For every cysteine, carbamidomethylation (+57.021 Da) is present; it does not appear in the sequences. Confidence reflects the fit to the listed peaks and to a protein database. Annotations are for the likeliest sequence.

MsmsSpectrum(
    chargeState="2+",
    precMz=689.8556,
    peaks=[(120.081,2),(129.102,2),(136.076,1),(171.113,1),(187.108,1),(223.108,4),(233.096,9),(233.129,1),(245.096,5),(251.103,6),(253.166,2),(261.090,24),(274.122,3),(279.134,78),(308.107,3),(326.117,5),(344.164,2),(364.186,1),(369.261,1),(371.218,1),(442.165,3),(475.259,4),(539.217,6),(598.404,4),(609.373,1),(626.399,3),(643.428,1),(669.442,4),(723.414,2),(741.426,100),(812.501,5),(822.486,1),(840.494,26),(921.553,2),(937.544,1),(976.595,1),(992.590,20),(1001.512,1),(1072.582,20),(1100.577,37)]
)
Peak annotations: b7 (741.426), y2 (279.134), b10 (1100.577), b8 (840.494), internal PM[Dioxidation] (261.090), a10 (1072.582), internal PM[Dioxidation]-28 (233.096), y4 (539.217), a8 (812.501), a6 (598.404), y3 (442.165), b6 (626.399), b2-17 (253.166), b7-18 (723.414), b6-17 (609.373), b9 (937.544), b8-18 (822.486), b3 (369.261), b7^2 (371.218), immonium Y (136.076)
Candidate: LRVTGVDVPM[Dioxidation]PY, 90%
Modified residues: dioxidation on M10
Molecular formula: C61H99N15O19S
Calculated mass: 1377.6962 Da
Error: +0.3 ppm
Matched intensity: 83%
From protein: Pyruvate dehydrogenase E1 component subunit beta, mitochondrial (pdhb-1, O44451)
Residues: 315-326
Species: Caenorhabditis elegans
Precursor neutral mass: 1377.697 Da

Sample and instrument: The material is from Caenorhabditis elegans. Recorded for this sample: strain: syp-4::ha(ie29); gfp::cosa-1(meIs8); genotype: HA-tagged SYP-4, GFP-tagged COSA-1; material: meiotic nuclei from germline; time: young adult (48 hours after L1); medium: peptone-enriched nematode growth medium with E. coli OP50; treatment: bait: anti-HA antibody (SYP-4::HA); extract: anti-HA immunoprecipitation, in-gel digestion. Proteins were proteolysed with chymotrypsin.